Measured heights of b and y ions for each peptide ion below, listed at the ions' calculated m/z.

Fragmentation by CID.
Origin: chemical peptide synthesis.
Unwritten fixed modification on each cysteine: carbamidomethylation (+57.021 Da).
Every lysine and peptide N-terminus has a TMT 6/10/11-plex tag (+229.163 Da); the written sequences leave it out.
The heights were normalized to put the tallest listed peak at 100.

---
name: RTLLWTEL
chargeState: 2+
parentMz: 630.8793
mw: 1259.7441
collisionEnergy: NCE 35
mz_array: [565.33,500.81,548.27,899.57,450.29,713.49,600.40,1000.61,487.32,357.25,386.27,1129.66,362.19,261.14]
intensity_array: [100,23,18,16,13,13,10,7,4,3,3,3,2,1]
annotation: ["b7++","b6++","y4+","b5+","b5++","b4+","b3+","b6+","b2+","b4++","b1+","b7+","y3+","y2+"]

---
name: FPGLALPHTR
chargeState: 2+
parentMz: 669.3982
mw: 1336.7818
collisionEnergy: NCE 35
mz_array: [961.56,377.24,828.52,510.28,715.43,644.40,694.40,531.31,623.36,864.51,582.34,1163.68,432.76,481.28,807.48,1062.63,474.29,925.57]
intensity_array: [100,39,21,13,11,5,5,4,4,4,3,3,2,2,2,2,1,1]
annotation: ["y9+","b1+","b6+","y4+","b5+","b4+","y6+","b3+","y5+","y8+","b9++","b9+","y8++","y9++","y7+","b8+","b2+","b7+"]

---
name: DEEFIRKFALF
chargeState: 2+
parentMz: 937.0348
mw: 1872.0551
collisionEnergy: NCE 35
mz_array: [764.94,854.53,797.95,863.43,762.43,700.42,750.35,635.90,345.20,1270.79,1528.87,603.28,1019.54,1399.83,474.24,1010.63,1123.72,497.28]
intensity_array: [100,76,44,31,20,15,12,10,8,6,5,4,4,4,3,3,2,1]
annotation: ["y10++","y5+","b9++","b5+","b8++","y9++","b4+","y8++","b1+","y8+","y10+","b3+","b6+","y9+","b2+","y6+","y7+","y4+"]

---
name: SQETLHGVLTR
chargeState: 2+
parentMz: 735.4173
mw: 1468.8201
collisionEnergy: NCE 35
mz_array: [491.76,463.25,541.30,545.34,675.35,574.30,597.84,682.40,788.44,896.53,317.20,1025.57,1153.63,648.36,925.49,445.26,1081.58,1295.72,389.25,488.32,577.32,795.48,1194.67]
intensity_array: [100,67,67,67,67,56,56,56,56,56,44,44,44,33,33,22,22,22,11,11,11,11,11]
annotation: ["b7++","b6++","b8++","y5+","b4+","b3+","b9++","y6+","b5+","y8+","b1+","y9+","y10+","b10++","b6+","b2+","b8+","b10+","y3+","y4+","y10++","y7+","b9+"]

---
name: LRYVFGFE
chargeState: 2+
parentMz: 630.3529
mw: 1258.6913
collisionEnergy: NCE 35
mz_array: [556.83,483.29,965.58,343.25,454.78,499.22,295.13,761.49,908.56,917.45,1112.65,352.15,598.29,662.42]
intensity_array: [100,73,45,24,24,24,21,21,21,12,12,9,3,3]
annotation: ["b7++","b6++","b6+","b1+","b5++","y4+","y2+","b4+","b5+","y7+","b7+","y3+","y5+","b3+"]

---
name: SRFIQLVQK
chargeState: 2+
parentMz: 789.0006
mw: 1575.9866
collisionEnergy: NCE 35
mz_array: [376.28,504.33,1201.73,1073.67,603.40,1104.70,716.49,957.63,844.55,974.60,487.80,473.30,733.46,861.51,431.26,630.90,601.37,620.37,358.75,537.34,317.20,1260.80,479.32]
intensity_array: [100,67,67,64,59,53,45,43,42,32,28,24,23,23,22,21,20,8,7,5,4,4,2]
annotation: ["y1+","y2+","b8+","b7+","y3+","y7+","y4+","y6+","y5+","b6+","b6++","b2+","b4+","b5+","b5++","y8++","b8++","b3+","y4++","b7++","b1+","y8+","y6++"]